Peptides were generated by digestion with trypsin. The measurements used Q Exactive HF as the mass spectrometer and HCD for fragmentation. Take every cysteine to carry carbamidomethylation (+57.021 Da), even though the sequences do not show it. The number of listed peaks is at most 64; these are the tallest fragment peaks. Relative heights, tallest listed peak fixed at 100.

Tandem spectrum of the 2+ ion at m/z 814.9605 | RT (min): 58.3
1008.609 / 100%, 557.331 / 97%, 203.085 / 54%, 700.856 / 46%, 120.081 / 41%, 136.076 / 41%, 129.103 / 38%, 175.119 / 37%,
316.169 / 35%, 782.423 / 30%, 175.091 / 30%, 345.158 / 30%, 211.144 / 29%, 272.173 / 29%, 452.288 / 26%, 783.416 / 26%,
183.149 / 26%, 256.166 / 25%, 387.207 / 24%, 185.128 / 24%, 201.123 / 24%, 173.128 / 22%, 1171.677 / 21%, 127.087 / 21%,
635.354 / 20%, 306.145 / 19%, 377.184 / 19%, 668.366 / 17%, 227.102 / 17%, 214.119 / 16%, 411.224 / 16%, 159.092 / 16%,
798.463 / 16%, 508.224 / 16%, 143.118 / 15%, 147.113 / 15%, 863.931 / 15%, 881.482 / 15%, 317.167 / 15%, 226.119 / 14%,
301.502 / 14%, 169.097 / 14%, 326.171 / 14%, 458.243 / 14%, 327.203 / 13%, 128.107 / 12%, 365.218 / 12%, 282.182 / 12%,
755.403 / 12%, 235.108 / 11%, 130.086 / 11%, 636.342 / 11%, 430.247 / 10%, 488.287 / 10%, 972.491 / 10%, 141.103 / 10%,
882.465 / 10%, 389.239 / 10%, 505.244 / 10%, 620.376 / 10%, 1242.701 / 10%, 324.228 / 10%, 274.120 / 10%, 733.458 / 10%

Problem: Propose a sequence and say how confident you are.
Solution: AMIAAYPILQPALEK
Match probability: 0.99
Competing matches: -

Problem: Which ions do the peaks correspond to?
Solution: y1 = 147.11, y3 = 389.24, y5 = 557.33, y9 = 1008.61, y10 = 1171.68, y11 = 1242.70, b2 = 203.09, b3 = 316.17, b4 = 387.21, b5 = 458.24, y1-H2O = 129.10, y1-NH3 = 130.09, y6-NH3 = 668.37, a2 = 175.09, a5 = 430.25, internal IAA = 256.17, internal PAL = 282.18, internal AAY = 306.15, internal PIL = 324.23, internal PALE = 411.22, internal PILQ = 452.29, internal PILQPA = 620.38, Y immonium = 136.08

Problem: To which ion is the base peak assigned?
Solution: m/z 1008.609 is assigned as y9, that is, the last 9 residues (PILQPALEK), charge 1+.

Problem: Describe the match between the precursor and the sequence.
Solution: The expected m/z is 814.9577, making the error +3.5 ppm.

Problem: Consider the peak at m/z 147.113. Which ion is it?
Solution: The peak at m/z 147.113 is assigned to y1, which represents the last residue (K), charge 1+.

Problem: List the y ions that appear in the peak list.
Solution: y1, y3, y5, y9, y10 and y11.